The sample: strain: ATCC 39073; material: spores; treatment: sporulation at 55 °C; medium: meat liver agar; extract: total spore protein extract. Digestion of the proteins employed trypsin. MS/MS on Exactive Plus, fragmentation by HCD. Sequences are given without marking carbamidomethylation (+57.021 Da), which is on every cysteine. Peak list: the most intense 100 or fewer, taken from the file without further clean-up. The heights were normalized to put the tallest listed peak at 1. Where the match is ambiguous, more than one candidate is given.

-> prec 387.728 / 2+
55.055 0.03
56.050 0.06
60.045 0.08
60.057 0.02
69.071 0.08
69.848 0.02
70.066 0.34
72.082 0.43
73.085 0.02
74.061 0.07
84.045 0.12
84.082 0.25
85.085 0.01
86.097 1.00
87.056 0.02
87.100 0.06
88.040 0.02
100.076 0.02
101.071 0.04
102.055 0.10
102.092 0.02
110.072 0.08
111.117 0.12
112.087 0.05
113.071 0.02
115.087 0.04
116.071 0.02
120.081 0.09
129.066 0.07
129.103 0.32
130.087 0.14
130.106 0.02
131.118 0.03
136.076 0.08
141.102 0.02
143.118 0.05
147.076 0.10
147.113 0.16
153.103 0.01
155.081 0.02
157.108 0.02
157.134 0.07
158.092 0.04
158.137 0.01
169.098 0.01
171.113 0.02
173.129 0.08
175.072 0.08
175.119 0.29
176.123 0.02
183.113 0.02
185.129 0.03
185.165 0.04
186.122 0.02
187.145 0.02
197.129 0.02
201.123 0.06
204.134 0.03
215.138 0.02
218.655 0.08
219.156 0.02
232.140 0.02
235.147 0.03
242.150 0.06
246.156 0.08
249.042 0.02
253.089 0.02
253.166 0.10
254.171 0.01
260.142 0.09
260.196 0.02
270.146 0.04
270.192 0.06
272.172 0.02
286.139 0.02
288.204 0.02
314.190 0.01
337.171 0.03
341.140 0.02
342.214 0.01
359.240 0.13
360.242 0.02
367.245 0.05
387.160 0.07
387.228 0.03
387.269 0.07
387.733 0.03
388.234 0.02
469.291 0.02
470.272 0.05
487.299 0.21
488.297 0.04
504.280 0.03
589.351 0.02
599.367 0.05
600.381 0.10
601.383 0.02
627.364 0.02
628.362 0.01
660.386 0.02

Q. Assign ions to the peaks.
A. a1 60.045 | imm Q-17 84.045 | imm L/I 86.097 | imm L/I iso1 87.100 | imm Q 101.071 | imm R-17 112.087 | a2 147.076 | y1-18 157.108 | y1-17 158.092 | b2 175.072 | y1 175.119 | y1 iso1 176.123 | y2 246.156 | b3-18 270.146 | y3-17 342.214 | y3 359.240 | y3 iso1 360.242 | y4-18 469.291 | y4-17 470.272 | y4 487.299 | y5 600.381 | y5 iso1 601.383

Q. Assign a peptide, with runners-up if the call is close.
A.
1. SSLQLAR (near certain, 99%)

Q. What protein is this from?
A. Appr-1-p processing (Moth_0135, Q2RM65), residues 108 to 114; number of other genes with the same peptide: 1.

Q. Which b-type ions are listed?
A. b2.

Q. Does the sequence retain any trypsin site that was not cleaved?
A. No, none.

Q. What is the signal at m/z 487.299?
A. At m/z 487.299: y4, corresponding to the last 4 residues (QLAR), charge 1+.